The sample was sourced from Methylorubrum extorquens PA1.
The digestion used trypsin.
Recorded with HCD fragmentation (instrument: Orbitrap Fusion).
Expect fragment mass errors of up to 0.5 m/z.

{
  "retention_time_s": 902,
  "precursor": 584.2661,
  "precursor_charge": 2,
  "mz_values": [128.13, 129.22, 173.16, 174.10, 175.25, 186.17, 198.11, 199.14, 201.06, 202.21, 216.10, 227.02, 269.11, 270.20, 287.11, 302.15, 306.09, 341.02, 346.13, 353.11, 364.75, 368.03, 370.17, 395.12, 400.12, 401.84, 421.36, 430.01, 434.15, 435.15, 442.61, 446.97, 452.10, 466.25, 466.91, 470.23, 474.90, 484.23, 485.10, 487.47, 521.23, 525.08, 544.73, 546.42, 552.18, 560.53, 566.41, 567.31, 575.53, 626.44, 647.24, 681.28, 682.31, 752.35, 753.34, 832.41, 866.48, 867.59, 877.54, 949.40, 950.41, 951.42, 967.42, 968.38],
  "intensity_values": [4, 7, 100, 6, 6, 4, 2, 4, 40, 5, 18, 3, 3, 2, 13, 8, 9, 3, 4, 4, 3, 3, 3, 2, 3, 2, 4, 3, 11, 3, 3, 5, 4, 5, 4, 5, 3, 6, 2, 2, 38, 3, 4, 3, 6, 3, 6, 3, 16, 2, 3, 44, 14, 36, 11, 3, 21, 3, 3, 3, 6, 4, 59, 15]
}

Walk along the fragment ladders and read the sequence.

The precursor m/z of 584.2661 at charge 2+ translates to a neutral mass of 1166.518 Da.

y ions: C-terminus first, starting mass water plus a proton (19.018):
y1 175.25: +156.23 = R
y2 306.09: +130.84 = M
y3 434.15: +128.06 = K/Q
y4 521.23: +87.08 = S
y5 681.28: +160.05 = C(+57.02)
y6 752.35: +71.07 = A
y7 866.48: +114.13 = N
y8 967.42: +100.94 = T
The last y ion falls 200.10 short of MH+, which corresponds to tentatively A + E, or L/I + S, or T + V, order unknown

The b series goes from the N-terminus, and its starting value is a proton (1.007):
b2 201.06: +200.05 = tentatively A + E, or L/I + S, or T + V, order unknown
b3 302.15: +101.09 = T
b? 647.24: +345.09 = a stretch that the mass alone does not identify

Together the steps give (200.05 Da)TNAC[+57.0215]S(K/Q)MR, with each open stretch written as its mass.

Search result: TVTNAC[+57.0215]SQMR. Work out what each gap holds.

200.05 = TV (calculated 200.116)
Peptide mass: 1166.517 Da (calculated).

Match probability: 0.99
Labelled peaks: 173.16 = a2 | 175.25 = y1 | 201.06 = b2 | 302.15 = b3 | 306.09 = y2 | 434.15 = y3 | 435.15 = y3 13C | 470.23 = b5-NH3 | 484.23 = y8²⁺ | 521.23 = y4 | 575.53 = parent-H2O²⁺ | 647.24 = b6 | 681.28 = y5 | 682.31 = y5 13C | 752.35 = y6 | 753.34 = y6 13C | 866.48 = y7 | 867.59 = y7 13C | 949.40 = y8-H2O | 950.41 = y8-NH3 | 951.42 = y8-NH3 13C | 967.42 = y8 | 968.38 = y8 13C